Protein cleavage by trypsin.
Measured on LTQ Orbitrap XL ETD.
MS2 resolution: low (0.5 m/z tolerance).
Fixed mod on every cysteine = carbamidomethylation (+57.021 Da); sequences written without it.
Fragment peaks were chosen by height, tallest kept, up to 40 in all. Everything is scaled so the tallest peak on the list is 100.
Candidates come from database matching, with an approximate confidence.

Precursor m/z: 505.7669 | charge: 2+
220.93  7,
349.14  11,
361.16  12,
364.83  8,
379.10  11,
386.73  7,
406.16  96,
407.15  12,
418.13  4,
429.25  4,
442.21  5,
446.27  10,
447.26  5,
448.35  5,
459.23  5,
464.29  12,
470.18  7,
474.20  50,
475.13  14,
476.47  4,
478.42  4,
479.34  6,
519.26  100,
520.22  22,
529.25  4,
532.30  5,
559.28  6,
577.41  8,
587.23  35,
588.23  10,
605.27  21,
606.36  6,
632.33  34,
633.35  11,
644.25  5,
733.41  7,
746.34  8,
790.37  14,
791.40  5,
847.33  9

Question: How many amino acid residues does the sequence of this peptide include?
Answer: 10 residues in total.

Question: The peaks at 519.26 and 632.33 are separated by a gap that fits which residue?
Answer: The interval measures 113.07 and matches leucine or isoleucine (L/I), residue mass 113.08.

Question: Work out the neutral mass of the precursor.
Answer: The neutral mass is 1009.519 Da, from (m/z − 1.00728) × 2.

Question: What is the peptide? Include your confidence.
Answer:
- YGGTILGSSR (confident, 99%)

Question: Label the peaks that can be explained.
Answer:
220.93	b2
349.14	y3
361.16	b4-H2O
379.10	b4
406.16	y4
407.15	y4 isotope
474.20	b5-H2O
475.13	b5-H2O isotope
519.26	y5
520.22	y5 isotope
587.23	b6-H2O
588.23	b6-H2O isotope
605.27	b6
606.36	b6 isotope
632.33	y6
633.35	y6 isotope
644.25	b7-H2O
733.41	y7
790.37	y8
791.40	y8 isotope
847.33	y9